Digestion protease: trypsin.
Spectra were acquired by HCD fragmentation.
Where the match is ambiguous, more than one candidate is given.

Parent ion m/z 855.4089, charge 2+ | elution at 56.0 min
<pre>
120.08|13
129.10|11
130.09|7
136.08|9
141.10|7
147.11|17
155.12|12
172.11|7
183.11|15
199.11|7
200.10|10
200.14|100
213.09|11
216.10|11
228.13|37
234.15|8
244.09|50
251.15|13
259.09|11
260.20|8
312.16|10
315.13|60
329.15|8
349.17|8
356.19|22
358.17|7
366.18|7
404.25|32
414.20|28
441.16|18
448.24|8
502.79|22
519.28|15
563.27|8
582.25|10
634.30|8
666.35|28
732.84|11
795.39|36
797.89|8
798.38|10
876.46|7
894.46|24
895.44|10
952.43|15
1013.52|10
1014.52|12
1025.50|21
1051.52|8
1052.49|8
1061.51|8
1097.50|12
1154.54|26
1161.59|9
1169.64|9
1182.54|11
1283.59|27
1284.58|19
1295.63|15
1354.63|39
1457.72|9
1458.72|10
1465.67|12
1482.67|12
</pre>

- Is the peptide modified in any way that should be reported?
  No, none to report.

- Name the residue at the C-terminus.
  It is lysine (K).

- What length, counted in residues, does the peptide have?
  Number of residues: 15.

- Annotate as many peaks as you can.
  147.11: y1; 260.20: y2; 404.25: y4; 519.28: y5; 666.35: y6; 795.39: y7; 894.46: y8; 1025.50: y9; 1154.54: y10; 1283.59: y11; 1354.63: y12; 1482.67: y13; 798.38: y14^2; 228.13: b2; 356.19: b3; 129.10: y1-H2O; 130.09: y1-NH3; 732.84: y13-H2O^2; 200.14: a2; 172.11: internal QA-CO; 200.10: internal QA; 259.09: internal EE; 329.15: internal QAE; 120.08: immonium F

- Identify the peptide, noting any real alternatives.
  1. NIQAEEMVEFDSGIK (confidence 99%)

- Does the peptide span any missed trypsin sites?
  No, none.